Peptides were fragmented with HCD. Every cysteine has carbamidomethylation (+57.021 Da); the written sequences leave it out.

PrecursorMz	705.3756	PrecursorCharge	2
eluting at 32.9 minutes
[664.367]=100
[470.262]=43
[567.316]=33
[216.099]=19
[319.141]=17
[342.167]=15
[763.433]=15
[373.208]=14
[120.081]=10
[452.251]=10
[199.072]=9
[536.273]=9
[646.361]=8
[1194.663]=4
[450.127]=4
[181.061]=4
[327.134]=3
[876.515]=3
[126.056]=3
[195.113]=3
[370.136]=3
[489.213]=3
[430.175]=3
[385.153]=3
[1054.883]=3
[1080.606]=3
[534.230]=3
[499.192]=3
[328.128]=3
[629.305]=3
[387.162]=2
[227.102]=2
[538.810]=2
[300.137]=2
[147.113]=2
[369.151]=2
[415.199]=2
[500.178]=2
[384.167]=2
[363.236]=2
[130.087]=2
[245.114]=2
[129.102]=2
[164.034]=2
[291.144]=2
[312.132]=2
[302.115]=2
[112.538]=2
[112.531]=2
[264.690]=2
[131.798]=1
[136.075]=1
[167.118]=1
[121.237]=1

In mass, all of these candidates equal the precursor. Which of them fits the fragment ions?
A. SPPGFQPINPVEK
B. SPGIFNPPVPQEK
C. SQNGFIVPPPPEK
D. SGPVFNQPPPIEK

SQNGFIVPPPPEK, labeled C.

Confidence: 99%
Peak annotations: 120.081: Imm-F; 129.102: y1-H2O; 130.087: y1-NH3; 147.113: y1; 167.118: int PP-CO; 195.113: int PP; 199.072: b2-NH3; 216.099: b2; 227.102: int PE; 312.132: b3-H2O; 319.141: int NGF; 369.151: b4-H2O; 370.136: b4-NH3; 373.208: y3; 387.162: b4; 452.251: y4-H2O; 470.262: y4; 534.230: b5; 567.316: y5; 629.305: b6-H2O; 646.361: y6-H2O; 664.367: y6; 763.433: y7; 876.515: y8; 1080.606: y10; 1194.663: y11